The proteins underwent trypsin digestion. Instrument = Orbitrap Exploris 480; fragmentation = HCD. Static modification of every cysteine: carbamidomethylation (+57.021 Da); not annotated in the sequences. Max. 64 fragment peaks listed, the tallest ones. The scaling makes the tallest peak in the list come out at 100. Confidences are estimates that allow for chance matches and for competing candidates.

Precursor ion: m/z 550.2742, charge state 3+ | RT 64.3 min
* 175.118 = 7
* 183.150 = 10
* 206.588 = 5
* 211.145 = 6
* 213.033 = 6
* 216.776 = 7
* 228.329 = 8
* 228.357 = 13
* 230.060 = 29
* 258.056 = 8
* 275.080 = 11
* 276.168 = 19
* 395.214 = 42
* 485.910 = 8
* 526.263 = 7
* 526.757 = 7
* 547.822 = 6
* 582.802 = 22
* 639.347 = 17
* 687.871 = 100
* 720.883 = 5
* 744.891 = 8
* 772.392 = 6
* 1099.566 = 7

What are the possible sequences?
CNPLLFDLRDETR
Reliability: 0.99

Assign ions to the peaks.
175.118 y1+, 183.150 int PL-CO, 211.145 int PL, 258.056 b2-NH3+, 275.080 b2+, 276.168 y2+, 395.214 y6++, 526.263 y8++, 582.802 y9++, 639.347 y10++, 687.871 y11++, 744.891 y12++, 772.392 y6-NH3+

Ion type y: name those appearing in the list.
y1, y2, y6, y8, y9, y10, y11 and y12.

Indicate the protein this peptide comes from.
Integrin alpha-IIb (Itga2b, Q9QUM0), residues 96 to 108.

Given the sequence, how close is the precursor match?
With a calculated m/z of 550.2752, the error comes to -1.9 ppm.